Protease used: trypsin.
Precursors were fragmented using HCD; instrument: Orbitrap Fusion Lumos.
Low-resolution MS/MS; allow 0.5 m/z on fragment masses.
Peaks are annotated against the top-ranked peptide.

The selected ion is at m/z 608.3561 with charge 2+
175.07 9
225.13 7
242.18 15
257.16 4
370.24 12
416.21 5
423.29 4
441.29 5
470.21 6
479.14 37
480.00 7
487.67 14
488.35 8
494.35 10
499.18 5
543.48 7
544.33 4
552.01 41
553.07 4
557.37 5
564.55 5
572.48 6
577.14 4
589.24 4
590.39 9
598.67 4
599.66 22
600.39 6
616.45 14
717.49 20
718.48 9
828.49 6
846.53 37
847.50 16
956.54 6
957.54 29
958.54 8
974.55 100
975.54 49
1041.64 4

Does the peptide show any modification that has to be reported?
None.

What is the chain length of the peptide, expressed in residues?
Its length is 10 residues.

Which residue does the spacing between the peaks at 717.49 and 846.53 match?
Gap: 129.04 | Match: glutamate (E) | Residue mass: 129.04

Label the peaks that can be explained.
175.07 is y_1, 416.21 is y_3, 616.45 is y_5, 717.49 is y_6, 846.53 is y_7, 974.55 is y_8, 487.67 is y_8²⁺, 552.01 is y_9²⁺, 242.18 is b_2, 370.24 is b_3, 499.18 is b_4, 600.39 is b_5, 1041.64 is b_9, 828.49 is y_7-H2O, 956.54 is y_8-H2O, 957.54 is y_8-NH3, 225.13 is b_2-NH3, 599.66 is prec-H2O²⁺, 718.48 is y_6 13C, 847.50 is y_7 13C, 958.54 is y_8-NH3 13C, 975.54 is y_8 13C

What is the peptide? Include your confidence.
- LKQETEALKR | 99%

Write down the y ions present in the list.
y1, y3, y5, y6, y7, y8 and y9.

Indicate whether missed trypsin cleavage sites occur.
Number missed: 2, directly after K2 and K9.